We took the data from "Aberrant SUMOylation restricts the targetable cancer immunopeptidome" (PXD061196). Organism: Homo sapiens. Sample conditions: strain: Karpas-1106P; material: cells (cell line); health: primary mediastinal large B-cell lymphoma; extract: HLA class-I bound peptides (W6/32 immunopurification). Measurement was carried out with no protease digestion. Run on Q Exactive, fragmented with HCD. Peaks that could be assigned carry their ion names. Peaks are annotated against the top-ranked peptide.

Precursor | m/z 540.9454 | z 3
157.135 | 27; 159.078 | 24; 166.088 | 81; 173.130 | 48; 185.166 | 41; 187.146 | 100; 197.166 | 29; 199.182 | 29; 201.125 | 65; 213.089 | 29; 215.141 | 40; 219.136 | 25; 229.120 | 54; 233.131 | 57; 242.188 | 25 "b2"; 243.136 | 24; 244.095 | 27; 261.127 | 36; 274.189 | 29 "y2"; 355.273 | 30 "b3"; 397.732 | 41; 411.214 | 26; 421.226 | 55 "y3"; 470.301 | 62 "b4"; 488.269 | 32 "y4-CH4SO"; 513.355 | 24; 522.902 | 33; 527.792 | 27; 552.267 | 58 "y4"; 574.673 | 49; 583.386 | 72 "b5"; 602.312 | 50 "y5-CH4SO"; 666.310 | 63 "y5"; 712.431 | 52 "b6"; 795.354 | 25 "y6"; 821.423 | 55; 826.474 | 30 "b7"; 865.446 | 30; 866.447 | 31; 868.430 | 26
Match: KLLDLENENMM[Oxidation]RV
Confidence: 95%
Modified residues: oxidation on M11
Molecular formula: C67H117N19O23S2
Precursor mass error: +8.2 ppm
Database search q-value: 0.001
Order not shown by the fragments: K1-L2, R12-V13